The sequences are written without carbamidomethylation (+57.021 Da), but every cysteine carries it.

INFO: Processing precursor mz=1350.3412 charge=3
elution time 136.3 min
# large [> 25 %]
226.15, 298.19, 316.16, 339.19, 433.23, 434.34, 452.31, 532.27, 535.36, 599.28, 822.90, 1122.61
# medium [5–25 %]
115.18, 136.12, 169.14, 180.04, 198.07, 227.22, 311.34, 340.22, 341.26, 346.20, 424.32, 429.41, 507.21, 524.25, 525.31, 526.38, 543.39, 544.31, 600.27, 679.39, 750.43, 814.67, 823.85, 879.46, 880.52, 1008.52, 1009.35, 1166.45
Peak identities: {"346.20": "y3 +AQK", "433.23": "y4 +S", "532.27": "y5 +V", "679.39": "y6 +F", "750.43": "y7 +A", "879.46": "y8 +E", "1008.52": "y9 +E", "822.90": "y15(2+)", "316.16": "b3 +TTL", "429.41": "b4 +L", "543.39": "b5 +N", "298.19": "b3-H2O", "525.31": "b5-H2O", "526.38": "b5-NH3", "136.12": "imm Y", "434.34": "y4 M+1"}
Likeliest peptide: TTLLNPYFGEFGGM(ox)YVPQILM(ox)PALNQLEEAFVSAQK (confidence 90%)
Modified residues: oxidation on M14 and oxidation on M21
Chemical formula: C186H282N42O55S2
Calculated monoisotopic mass: 4048.0002 Da
Error: +0.4 ppm
Share of listed intensity explained: 39%
Bonds covered: 11 of 35
Observed mass: 4048.002 Da

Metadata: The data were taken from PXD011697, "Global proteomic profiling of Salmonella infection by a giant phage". Source organism: Salmonella phage SPN3US. Recorded for this sample: material: cells; medium: M9CA medium with glucose. Protease used: trypsin. Measured on Orbitrap Fusion Lumos. Fragments were measured at unit resolution, so match them within 0.5 m/z.